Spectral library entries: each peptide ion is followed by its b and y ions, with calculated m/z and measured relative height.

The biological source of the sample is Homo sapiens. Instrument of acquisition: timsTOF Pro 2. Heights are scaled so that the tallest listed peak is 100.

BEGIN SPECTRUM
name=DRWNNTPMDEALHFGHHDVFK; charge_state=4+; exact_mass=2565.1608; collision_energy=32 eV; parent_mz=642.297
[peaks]
272.1353 / 62 (b2) | 393.2496 / 91 (y3) | 394.1777 / 24 (b6^2) |
458.2146 / 100 (b3) | 572.2576 / 58 (b4) | 654.3358 / 92 (y11^2) |
686.3005 / 47 (b5) | 718.8571 / 58 (y12^2) | 776.3706 / 51 (y13^2) |
787.3482 / 35 (b6) | 839.4159 / 66 (y7) | 841.8908 / 86 (y14^2) |
890.4172 / 70 (y15^2) | 986.4843 / 26 (y8)
END SPECTRUM

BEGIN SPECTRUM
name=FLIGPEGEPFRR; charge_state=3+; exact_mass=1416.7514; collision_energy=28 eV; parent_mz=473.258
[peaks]
261.1598 / 24 (b2) | 352.6956 / 27 (y5^2) | 381.2063 / 52 (y6^2) |
431.2653 / 27 (b4) | 494.2540 / 44 (y8^2) | 522.7647 / 44 (y9^2) |
575.3412 / 40 (y4) | 579.3067 / 100 (y10^2) | 635.8488 / 21 (y11^2) |
704.3839 / 11 (y5) | 714.3821 / 5 (b7) | 761.4053 / 23 (y6) |
1044.5221 / 20 (y9)
END SPECTRUM

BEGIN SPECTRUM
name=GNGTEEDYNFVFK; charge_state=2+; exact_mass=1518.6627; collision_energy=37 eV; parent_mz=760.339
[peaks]
229.0931 / 73 (b3) | 294.1812 / 79 (y2) | 540.3181 / 64 (y4) |
654.3610 / 44 (y5) | 703.2529 / 34 (b7) | 817.4243 / 73 (y6) |
932.4512 / 19 (y7) | 1061.4939 / 44 (y8) | 1190.5364 / 100 (y9) |
1348.6056 / 62 (y11)
END SPECTRUM

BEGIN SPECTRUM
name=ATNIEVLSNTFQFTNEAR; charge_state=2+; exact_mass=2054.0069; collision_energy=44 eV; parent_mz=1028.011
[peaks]
400.2191 / 55 (b4) | 489.2416 / 61 (y4) | 529.2617 / 82 (b5) |
590.2892 / 88 (y5) | 628.3301 / 100 (b6) | 737.3577 / 58 (y6) |
741.4141 / 31 (b7) | 828.4462 / 44 (b8) | 865.4163 / 29 (y7) |
942.4891 / 41 (b9) | 1012.4847 / 43 (y8) | 1043.5367 / 23 (b10) |
1113.5323 / 22 (y9) | 1227.5753 / 39 (y10) | 1314.6073 / 44 (y11) |
1427.6914 / 42 (y12) | 1526.7598 / 26 (y13) | 1655.8024 / 14 (y14) |
1680.8228 / 26 (b15)
END SPECTRUM

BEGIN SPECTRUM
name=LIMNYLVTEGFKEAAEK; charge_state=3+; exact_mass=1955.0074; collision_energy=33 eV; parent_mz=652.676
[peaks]
276.1554 / 17 (y2) | 440.2322 / 49 (y8^2) | 547.2722 / 30 (y5) |
555.2773 / 60 (y10^2) | 635.3221 / 33 (b5) | 661.3535 / 56 (y12^2) |
742.8852 / 49 (y13^2) | 799.9067 / 50 (y14^2) | 805.4183 / 31 (b14^2) |
865.4269 / 100 (y15^2) | 879.4570 / 22 (y8) | 1008.4996 / 65 (y9) |
1109.5474 / 27 (y10) | 1208.6157 / 24 (y11) | 1321.6998 / 14 (y12) |
1680.8666 / 2 (b15)
END SPECTRUM